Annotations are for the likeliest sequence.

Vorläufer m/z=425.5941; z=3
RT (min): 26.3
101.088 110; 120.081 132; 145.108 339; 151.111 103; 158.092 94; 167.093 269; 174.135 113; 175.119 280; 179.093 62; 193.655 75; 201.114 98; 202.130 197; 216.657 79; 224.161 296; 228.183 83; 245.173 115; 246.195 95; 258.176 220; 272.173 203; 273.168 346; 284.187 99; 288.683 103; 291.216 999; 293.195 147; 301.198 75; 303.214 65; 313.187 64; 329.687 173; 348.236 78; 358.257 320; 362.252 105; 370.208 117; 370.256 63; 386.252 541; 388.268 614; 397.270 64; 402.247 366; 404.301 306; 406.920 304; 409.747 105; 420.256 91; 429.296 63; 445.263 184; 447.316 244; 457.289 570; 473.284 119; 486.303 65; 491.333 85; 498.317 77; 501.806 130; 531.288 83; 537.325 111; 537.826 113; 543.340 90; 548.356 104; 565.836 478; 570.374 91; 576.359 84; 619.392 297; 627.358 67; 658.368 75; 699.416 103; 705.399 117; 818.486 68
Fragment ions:
ion	m/z
y1	175.119
y2	447.316
y2++	224.161
y3	576.359
y3++	288.683
y4	705.399
y5	818.486
y5++	409.747
y6++	445.263
y7++	501.806
y8++	537.325
b1	202.130
b2	273.168
b3	386.252
b4	457.289
b5	570.374
b6	699.416
y1-NH3	158.092
a1	174.135
a2	245.173
a3	358.257
a4	429.296
internal EEK(itraq4)	531.288
tag ion	145.108
y8++ isotope	537.826
Match: (itraq4)-GALALEEK(itraq4)R (0.99)
Modified residues: an iTRAQ 4-plex tag on the N-terminus and an iTRAQ 4-plex tag on K8 | Error: +0.5 ppm | Intensity explained: 42% | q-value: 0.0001 | Protein: Myosin-9 (MYH9, P35579) | Position in protein: 1717-1725 | Residues whose order the peaks leave open: none

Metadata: Species of origin: Homo sapiens. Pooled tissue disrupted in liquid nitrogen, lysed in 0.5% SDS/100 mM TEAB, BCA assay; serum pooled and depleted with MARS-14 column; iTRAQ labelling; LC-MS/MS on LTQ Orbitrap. Sample details: material: brain vessel tissue; groups in itraq mix: control and three intracranial aneurysm subgroups (pooled). Protease for the digest: trypsin. These are HCD spectra acquired on LTQ Orbitrap.